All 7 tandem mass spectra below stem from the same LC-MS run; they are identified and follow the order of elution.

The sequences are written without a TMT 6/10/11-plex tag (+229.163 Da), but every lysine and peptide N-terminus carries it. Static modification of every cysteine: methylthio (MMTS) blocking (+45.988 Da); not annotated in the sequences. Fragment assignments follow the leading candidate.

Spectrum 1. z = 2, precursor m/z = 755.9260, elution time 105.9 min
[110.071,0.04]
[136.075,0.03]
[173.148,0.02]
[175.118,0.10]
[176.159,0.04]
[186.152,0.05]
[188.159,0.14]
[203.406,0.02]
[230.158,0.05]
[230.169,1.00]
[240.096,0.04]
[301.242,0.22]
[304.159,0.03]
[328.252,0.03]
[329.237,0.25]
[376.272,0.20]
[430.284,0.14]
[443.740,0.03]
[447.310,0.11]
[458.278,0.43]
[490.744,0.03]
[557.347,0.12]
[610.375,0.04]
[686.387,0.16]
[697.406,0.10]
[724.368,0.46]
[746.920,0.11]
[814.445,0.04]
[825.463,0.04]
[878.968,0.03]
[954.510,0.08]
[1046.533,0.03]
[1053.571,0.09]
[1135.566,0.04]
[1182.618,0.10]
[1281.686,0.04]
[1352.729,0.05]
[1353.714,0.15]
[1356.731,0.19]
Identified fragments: imm Y = 136.075 | whole tag = 230.169 | a1 = 301.242 | b1 = 329.237 | y1 = 376.272 | a2 = 430.284 | y2 = 447.310 | b2 = 458.278 | b3 = 557.347 | y3 = 610.375 | b4 = 686.387 | y4 = 697.406 | precursor-H2O²⁺ = 746.920 | b5 = 814.445 | y5 = 825.463 | y6 = 954.510 | b7-H2O = 1046.533 | y7 = 1053.571 | b8 = 1135.566 | y8 = 1182.618
Ranking:
1. VEVEQSYAK, probability 0.99
Mods: only the fixed ones
Neutral mass: 1509.837 Da

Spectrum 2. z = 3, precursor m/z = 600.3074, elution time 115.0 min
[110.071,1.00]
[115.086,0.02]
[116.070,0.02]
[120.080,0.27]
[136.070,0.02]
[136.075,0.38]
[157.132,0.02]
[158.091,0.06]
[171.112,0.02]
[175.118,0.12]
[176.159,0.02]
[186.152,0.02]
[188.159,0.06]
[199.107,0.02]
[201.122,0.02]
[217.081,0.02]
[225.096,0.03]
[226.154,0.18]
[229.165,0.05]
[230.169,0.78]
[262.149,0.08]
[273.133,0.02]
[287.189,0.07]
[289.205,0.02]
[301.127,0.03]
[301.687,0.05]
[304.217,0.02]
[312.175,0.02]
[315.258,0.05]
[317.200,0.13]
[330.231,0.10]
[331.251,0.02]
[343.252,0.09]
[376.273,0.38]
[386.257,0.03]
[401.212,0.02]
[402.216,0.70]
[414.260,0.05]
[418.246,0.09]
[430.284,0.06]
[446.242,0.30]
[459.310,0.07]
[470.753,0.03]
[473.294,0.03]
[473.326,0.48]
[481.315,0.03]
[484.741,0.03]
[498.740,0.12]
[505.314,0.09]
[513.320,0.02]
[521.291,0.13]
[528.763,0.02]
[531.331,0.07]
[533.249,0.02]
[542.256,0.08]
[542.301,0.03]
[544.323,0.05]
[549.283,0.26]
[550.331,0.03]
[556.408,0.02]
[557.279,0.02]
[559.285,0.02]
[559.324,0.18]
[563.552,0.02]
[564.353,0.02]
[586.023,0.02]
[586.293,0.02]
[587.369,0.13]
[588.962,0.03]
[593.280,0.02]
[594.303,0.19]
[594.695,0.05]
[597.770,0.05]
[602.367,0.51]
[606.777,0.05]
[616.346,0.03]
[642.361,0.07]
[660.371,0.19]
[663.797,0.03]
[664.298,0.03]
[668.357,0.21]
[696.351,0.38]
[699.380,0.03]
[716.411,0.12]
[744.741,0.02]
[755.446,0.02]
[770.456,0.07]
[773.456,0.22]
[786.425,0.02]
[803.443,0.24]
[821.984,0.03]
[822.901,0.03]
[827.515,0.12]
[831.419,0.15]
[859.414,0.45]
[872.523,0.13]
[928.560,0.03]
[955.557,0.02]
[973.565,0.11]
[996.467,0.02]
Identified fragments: imm H = 110.071 | imm F = 120.080 | imm Y = 136.075 | int SE = 217.081 | int HS = 225.096 | whole tag = 230.169 | int YH-CO = 273.133 | b1 = 287.189 | int YH = 301.127 | y1 = 376.273 | b2 = 402.216 | y6²⁺ = 470.753 | y2 = 473.326 | b6²⁺ = 498.740 | a3 = 521.291 | b7-H2O²⁺ = 533.249 | b7²⁺ = 542.256 | b3 = 549.283 | y3 = 587.369 | precursor-H2O³⁺ = 594.303 | b8-H2O²⁺ = 597.770 | b8²⁺ = 606.777 | b9²⁺ = 663.797 | b9²⁺ 13C = 664.298 | a4 = 668.357 | b4 = 696.351 | y4-NH3 = 699.380 | y4 = 716.411 | y5 = 803.443 | a5 = 831.419 | b5 = 859.414 | b6 = 996.467
Ranking:
1. GDFFYHSENPK, probability 0.99
Mods: only the fixed ones
Neutral mass: 1797.900 Da

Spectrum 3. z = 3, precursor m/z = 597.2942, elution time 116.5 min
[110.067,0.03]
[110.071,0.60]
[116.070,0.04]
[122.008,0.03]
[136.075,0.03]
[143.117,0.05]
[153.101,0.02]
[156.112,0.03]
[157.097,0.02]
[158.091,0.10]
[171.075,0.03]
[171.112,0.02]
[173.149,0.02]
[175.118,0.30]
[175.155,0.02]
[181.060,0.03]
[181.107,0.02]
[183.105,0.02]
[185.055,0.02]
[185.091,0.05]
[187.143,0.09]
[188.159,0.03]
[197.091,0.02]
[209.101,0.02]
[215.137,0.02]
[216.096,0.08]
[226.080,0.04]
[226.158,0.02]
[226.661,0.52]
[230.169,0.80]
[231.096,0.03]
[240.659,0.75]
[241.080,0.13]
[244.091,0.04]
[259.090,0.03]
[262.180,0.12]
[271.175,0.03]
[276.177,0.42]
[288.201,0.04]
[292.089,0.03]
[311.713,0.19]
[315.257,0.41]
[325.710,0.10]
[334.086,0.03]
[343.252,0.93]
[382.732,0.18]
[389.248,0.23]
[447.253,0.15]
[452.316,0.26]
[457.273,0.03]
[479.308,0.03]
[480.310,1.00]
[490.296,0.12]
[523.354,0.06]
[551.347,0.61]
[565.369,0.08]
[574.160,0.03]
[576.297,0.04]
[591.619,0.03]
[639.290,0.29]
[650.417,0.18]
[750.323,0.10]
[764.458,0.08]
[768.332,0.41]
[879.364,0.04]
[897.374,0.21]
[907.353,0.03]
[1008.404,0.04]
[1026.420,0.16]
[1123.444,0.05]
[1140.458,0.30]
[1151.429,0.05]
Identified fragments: imm H = 110.071 | int AV-CO = 143.117 | y1-NH3 = 158.091 | int AV = 171.112 | y1 = 175.118 | int HA-CO = 181.107 | int TL-CO = 187.143 | int HA = 209.101 | int TL = 215.137 | int NE-CO = 216.096 | int NE-H2O = 226.080 | whole tag = 230.169 | int EE-CO = 231.096 | b2²⁺ = 240.659 | int EE-H2O = 241.080 | int NE = 244.091 | int EE = 259.090 | y2-NH3 = 271.175 | b3²⁺ = 276.177 | y2 = 288.201 | a1 = 315.257 | b4²⁺ = 325.710 | b1 = 343.252 | b5²⁺ = 382.732 | y3 = 389.248 | b6²⁺ = 447.253 | a2 = 452.316 | b2 = 480.310 | y4 = 490.296 | a3 = 523.354 | b3 = 551.347 | b8²⁺ = 576.297 | precursor-NH3³⁺ = 591.619 | y5 = 639.290 | b4 = 650.417 | y6-H2O = 750.323 | b5 = 764.458 | y6 = 768.332 | y7-H2O = 879.364 | y7 = 897.374 | y8-H2O = 1008.404 | y8 = 1026.420 | y9 = 1140.458
Ranking:
1. LHAVNEEECTTLR, probability 0.99
Mods: only the fixed ones
Neutral mass: 1788.861 Da

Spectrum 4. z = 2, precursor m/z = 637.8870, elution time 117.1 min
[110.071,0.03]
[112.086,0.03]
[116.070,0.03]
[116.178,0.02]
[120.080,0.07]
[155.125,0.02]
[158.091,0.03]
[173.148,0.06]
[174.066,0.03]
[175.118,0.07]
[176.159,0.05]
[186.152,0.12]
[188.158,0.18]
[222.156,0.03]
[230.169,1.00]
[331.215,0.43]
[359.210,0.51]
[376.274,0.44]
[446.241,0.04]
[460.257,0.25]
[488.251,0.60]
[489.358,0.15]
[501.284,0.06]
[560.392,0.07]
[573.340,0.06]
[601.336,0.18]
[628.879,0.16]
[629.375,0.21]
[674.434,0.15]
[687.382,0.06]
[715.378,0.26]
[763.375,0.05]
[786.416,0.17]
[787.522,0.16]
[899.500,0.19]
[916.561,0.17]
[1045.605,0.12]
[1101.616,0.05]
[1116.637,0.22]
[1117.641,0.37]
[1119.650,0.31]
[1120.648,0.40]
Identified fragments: whole tag = 230.169 | a1 = 331.215 | b1 = 359.210 | y1 = 376.274 | a2 = 460.257 | b2 = 488.251 | y2 = 489.358 | y3 = 560.392 | a3 = 573.340 | b3 = 601.336 | precursor-H2O²⁺ = 628.879 | precursor-NH3²⁺ = 629.375 | y4 = 674.434 | a4 = 687.382 | b4 = 715.378 | b5 = 786.416 | y5 = 787.522 | b6 = 899.500 | y6 = 916.561
Ranking:
1. EELNALK, probability 0.99
Mods: only the fixed ones
Neutral mass: 1273.759 Da

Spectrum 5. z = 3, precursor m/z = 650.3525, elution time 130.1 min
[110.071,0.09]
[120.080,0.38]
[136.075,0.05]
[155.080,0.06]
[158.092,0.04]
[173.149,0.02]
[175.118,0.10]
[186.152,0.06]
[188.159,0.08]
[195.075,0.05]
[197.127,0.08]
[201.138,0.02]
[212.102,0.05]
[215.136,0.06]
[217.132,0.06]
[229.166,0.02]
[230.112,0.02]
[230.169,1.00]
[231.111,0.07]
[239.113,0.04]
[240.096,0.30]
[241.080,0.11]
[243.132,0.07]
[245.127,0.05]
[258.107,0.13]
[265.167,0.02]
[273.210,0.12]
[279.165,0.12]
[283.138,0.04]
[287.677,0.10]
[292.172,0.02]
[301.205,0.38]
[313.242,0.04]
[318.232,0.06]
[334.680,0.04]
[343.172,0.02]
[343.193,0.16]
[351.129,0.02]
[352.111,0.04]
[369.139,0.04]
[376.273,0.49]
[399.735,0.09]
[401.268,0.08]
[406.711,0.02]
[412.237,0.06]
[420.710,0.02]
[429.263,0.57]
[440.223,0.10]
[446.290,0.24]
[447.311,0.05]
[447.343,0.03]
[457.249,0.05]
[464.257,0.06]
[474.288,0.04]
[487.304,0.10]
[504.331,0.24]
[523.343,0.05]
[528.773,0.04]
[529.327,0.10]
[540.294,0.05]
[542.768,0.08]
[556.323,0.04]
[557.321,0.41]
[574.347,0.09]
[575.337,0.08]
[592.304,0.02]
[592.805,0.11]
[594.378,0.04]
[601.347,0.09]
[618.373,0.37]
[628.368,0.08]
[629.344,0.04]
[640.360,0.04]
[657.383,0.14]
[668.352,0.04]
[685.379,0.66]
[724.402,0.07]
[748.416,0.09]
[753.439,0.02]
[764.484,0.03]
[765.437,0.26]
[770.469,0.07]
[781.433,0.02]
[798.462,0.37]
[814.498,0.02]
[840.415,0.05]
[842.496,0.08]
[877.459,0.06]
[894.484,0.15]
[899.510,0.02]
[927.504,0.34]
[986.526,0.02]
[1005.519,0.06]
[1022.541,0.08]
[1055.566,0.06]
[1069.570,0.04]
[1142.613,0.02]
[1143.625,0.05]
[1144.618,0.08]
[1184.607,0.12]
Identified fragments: imm F = 120.080 | int LE-CO = 215.136 | int EQ-CO = 230.112 | whole tag = 230.169 | int EQ-H2O = 240.096 | int LE = 243.132 | int EQ = 258.107 | a1 = 273.210 | b1 = 301.205 | y1 = 376.273 | a2 = 401.268 | b2-NH3 = 412.237 | b2 = 429.263 | y2-NH3 = 487.304 | y2 = 504.331 | a3 = 529.327 | b3-NH3 = 540.294 | b3 = 557.321 | y3-NH3 = 601.347 | y3 = 618.373 | a4 = 657.383 | b4-NH3 = 668.352 | b4 = 685.379 | y4-NH3 = 748.416 | y4 = 765.437 | a5 = 770.469 | b5-NH3 = 781.433 | b5 = 798.462 | y5-NH3 = 877.459 | y5 = 894.484 | a6 = 899.510 | b6 = 927.504 | y6-NH3 = 1005.519 | y6 = 1022.541 | b7 = 1055.566 | b8 = 1184.607
Ranking:
1. AQQQLEQEFNQK, probability 0.99
Mods: only the fixed ones
Neutral mass: 1948.036 Da

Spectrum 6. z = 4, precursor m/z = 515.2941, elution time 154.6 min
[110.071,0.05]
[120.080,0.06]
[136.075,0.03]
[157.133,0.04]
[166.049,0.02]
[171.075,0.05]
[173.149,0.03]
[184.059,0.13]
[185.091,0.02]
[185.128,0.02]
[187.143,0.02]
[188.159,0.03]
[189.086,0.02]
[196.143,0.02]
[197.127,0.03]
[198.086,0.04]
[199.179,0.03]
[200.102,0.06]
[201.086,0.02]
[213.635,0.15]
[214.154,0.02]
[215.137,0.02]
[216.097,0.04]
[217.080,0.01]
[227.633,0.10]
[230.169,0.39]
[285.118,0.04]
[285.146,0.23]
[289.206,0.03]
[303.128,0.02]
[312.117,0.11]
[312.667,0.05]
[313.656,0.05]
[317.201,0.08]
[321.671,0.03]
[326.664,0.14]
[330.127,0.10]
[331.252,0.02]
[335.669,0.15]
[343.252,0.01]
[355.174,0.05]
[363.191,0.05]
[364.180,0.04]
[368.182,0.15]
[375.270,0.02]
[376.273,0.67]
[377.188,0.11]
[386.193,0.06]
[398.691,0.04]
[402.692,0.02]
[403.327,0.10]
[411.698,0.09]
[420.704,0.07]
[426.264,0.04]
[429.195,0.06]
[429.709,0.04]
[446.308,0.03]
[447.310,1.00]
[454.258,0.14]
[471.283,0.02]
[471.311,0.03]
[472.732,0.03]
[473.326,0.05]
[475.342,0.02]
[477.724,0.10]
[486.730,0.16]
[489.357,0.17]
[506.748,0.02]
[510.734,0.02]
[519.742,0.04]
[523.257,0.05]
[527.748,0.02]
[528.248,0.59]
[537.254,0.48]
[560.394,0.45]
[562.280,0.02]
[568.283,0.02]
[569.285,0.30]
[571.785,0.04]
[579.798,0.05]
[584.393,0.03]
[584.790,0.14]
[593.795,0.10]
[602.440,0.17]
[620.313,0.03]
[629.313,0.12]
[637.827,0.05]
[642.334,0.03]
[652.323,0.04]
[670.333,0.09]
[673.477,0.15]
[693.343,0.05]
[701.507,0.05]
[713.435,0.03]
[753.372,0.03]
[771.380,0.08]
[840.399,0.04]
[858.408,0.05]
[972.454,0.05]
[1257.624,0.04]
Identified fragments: imm H = 110.071 | int LA-CO = 157.133 | int TS-H2O = 171.075 | int LA = 185.128 | int TL-CO = 187.143 | int TS = 189.086 | int TL-H2O = 197.127 | int NT-H2O = 198.086 | int AQ = 200.102 | int TL = 215.137 | int NT = 216.097 | int DT = 217.080 | b2²⁺ = 227.633 | whole tag = 230.169 | int TSN-H2O = 285.118 | b3²⁺ = 285.146 | a1 = 289.206 | int TSN = 303.128 | b1 = 317.201 | b4-H2O²⁺ = 326.664 | b4²⁺ = 335.669 | y1 = 376.273 | b5-H2O²⁺ = 377.188 | b5²⁺ = 386.193 | b6-H2O²⁺ = 420.704 | a2 = 426.264 | b6²⁺ = 429.709 | y2 = 447.310 | b2 = 454.258 | b7-H2O²⁺ = 477.724 | b7²⁺ = 486.730 | b8-H2O²⁺ = 528.248 | b8²⁺ = 537.254 | y3 = 560.394 | b3 = 569.285 | b9-H2O²⁺ = 584.790 | b9²⁺ = 593.795 | b10-H2O²⁺ = 620.313 | b10²⁺ = 629.313 | a4 = 642.334 | b4-H2O = 652.323 | b4 = 670.333 | y4 = 673.477 | b11²⁺ = 693.343 | b5-H2O = 753.372 | b5 = 771.380 | b6-H2O = 840.399 | b6 = 858.408 | b7 = 972.454 | b10 = 1257.624
Ranking:
1. SHDTTSNTLAQLLAK, probability 0.99
Mods: only the fixed ones
Organism: Rattus norvegicus
Neutral mass: 2057.147 Da

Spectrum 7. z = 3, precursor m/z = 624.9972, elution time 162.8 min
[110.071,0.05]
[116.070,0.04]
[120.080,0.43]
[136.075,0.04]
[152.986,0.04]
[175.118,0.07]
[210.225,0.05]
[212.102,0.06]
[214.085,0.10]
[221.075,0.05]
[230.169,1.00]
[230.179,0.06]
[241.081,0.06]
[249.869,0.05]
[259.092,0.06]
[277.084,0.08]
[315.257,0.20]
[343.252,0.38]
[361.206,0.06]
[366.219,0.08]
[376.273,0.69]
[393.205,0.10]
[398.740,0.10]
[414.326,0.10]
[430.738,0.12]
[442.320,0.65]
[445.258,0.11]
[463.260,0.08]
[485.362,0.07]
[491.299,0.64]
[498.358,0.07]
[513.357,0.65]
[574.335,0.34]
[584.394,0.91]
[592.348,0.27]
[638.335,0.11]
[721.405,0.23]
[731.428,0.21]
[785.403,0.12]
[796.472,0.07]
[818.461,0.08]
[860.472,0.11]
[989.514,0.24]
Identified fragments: imm F = 120.080 | whole tag = 230.169 | int EE-H2O = 241.081 | int EE = 259.092 | int M(ox)E = 277.084 | a1 = 315.257 | b1 = 343.252 | y4-CH4SO²⁺ = 361.206 | y1 = 376.273 | y4²⁺ = 393.205 | a2 = 414.326 | b2 = 442.320 | a3 = 485.362 | y2 = 491.299 | b3 = 513.357 | y3-CH4SO = 574.335 | b4 = 584.394 | y3 = 638.335 | y4-CH4SO = 721.405 | b5 = 731.428 | y4 = 785.403 | b6-CH4SO = 796.472 | b6 = 860.472 | b7 = 989.514
Ranking:
1. LVAAM(ox)EEVFM(ox)DK, probability 0.99
Mods: oxidation on M5 and oxidation on M10
Neutral mass: 1871.970 Da

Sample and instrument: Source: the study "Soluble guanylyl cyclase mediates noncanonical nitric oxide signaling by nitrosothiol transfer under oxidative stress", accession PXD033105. The study's record names Mus musculus and Rattus norvegicus. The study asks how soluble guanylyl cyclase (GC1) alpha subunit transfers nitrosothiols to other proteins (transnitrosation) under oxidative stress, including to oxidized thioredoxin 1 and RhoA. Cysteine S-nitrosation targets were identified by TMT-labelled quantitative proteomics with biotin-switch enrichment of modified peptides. Protease for the digest: trypsin. The spectra were recorded on Q Exactive HF.